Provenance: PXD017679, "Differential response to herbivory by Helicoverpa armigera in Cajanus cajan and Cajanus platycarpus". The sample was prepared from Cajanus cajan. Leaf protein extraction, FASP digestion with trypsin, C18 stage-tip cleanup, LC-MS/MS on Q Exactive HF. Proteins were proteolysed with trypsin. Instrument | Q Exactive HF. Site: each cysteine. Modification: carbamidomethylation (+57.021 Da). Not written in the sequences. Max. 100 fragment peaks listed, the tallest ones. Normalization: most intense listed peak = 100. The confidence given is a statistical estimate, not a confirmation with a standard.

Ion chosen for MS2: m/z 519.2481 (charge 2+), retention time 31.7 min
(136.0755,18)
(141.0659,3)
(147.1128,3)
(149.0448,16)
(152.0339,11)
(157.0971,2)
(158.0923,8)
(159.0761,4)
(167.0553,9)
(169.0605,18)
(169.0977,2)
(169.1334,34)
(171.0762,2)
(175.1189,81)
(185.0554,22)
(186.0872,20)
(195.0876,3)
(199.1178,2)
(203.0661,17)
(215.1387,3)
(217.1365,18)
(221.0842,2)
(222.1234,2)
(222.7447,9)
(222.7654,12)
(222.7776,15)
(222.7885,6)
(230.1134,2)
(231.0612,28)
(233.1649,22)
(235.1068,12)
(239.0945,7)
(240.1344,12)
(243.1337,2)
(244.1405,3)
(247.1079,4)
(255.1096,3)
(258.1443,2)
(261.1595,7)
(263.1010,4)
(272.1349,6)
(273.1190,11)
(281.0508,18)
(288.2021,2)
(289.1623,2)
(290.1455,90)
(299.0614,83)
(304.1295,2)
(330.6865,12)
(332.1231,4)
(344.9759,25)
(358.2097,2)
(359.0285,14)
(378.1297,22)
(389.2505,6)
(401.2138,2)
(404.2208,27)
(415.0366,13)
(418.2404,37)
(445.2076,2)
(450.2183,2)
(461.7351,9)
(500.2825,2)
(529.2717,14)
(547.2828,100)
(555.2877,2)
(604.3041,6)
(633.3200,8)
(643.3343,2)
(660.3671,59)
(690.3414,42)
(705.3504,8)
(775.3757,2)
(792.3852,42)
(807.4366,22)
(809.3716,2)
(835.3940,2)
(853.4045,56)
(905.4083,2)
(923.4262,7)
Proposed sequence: DDFIEKDR
Confidence: 99%
Modifications: none; Elemental formula: C44H68N12O17; Bonds covered: 7 of 7; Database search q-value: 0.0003; Protein match: Ribulose bisphosphate carboxylase large chain (rbcL, A0A1D8DCM3); Location: 358-365; Order taken from the database: none
Identified fragments:
m/z 158.09: y1-NH3
m/z 175.12: y1
m/z 203.07: a2
m/z 215.14: internal IE-CO
m/z 231.06: b2
m/z 233.16: internal FI-CO
m/z 235.11: internal DF-CO
m/z 240.13: internal EK-H2O
m/z 243.13: internal IE
m/z 258.14: internal EK
m/z 261.16: internal FI
m/z 263.10: internal DF
m/z 272.13: y2-H2O
m/z 273.12: y2-NH3
m/z 290.15: y2
m/z 330.69: y5++
m/z 378.13: b3
m/z 401.21: y3-NH3
m/z 404.22: y6++
m/z 418.24: y3
m/z 461.74: y7++
m/z 529.27: y4-H2O
m/z 547.28: y4
m/z 643.33: y5-NH3
m/z 660.37: y5
m/z 807.44: y6